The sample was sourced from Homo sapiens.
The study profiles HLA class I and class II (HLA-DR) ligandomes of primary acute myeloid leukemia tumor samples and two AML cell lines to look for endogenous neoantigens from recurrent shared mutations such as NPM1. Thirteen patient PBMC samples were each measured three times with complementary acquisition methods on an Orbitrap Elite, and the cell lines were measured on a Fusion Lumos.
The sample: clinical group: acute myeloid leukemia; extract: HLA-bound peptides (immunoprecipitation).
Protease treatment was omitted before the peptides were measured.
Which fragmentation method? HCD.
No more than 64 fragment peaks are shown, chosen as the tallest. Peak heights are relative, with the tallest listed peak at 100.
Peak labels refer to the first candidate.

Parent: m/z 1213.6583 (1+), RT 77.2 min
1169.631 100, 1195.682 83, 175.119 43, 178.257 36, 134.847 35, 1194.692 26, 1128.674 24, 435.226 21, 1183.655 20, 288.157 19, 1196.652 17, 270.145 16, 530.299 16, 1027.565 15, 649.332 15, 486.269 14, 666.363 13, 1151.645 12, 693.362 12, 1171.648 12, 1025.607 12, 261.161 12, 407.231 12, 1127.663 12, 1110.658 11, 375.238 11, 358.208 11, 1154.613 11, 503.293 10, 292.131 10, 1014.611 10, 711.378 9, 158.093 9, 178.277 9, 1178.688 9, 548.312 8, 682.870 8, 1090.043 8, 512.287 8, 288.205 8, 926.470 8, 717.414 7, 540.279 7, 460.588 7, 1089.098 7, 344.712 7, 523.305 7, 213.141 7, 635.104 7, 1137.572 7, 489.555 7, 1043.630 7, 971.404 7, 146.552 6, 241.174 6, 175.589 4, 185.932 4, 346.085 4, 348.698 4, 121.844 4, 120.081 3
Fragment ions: {"y1 +R": 175.119, "y2 +L": 288.205, "y3 +S": 375.238, "y4 +Q": 503.293, "y5 +Y": 666.363, "b3 +TSV": 288.157, "b4 +F": 435.226, "b5 +L": 548.312, "b6 +Y": 711.378, "b8 +QS": 926.470, "y5-NH3": 649.332, "b5-H2O": 530.299, "b6-H2O": 693.362, "a4": 407.231, "precursor-NH3": 1196.652, "F immonium": 120.081}
Possible peptides: {"TSVFLYQSLR": "99%"}
Formula: C56H88N14O16 | Error: +0.6 ppm | Explained intensity: 26% | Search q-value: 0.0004